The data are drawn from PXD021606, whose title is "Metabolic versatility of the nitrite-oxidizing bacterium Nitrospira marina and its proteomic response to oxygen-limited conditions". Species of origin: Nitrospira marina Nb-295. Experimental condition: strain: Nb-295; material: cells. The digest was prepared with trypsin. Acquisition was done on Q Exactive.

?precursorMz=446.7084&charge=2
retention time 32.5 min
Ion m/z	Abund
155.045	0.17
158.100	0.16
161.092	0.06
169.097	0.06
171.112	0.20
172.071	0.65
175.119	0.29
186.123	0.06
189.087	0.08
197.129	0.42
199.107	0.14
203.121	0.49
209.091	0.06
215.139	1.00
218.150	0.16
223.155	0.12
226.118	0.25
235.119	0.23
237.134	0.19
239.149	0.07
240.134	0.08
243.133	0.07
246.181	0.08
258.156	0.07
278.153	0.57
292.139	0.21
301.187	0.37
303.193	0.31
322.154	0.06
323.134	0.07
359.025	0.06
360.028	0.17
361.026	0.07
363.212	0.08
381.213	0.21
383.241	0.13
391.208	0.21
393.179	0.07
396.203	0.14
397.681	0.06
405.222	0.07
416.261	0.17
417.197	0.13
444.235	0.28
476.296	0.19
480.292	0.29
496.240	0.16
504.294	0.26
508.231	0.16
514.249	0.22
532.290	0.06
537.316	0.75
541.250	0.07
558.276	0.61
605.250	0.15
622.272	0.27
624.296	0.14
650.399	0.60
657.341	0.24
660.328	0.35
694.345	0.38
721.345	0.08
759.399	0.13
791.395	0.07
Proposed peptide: GNVNWM[+15.9949]R (highly likely, 90%)
Formula: C37H57N13O11S
Monoisotopic mass: 891.4021 Da
Error: +0.1 ppm
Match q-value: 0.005
Measured neutral mass: 891.402 Da
Order taken from the database: G1-N2
Fragment ions: 175.119 (y1 +R), 322.154 (y2 +M[+15.9949]), 508.231 (y3 +W), 622.272 (y4 +N), 721.345 (y5 +V), 172.071 (b2 +GN), 258.156 (y2-CH4SO), 444.235 (y3-CH4SO), 558.276 (y4-CH4SO), 605.250 (y4-NH3), 657.341 (y5-CH4SO), 155.045 (b2-NH3)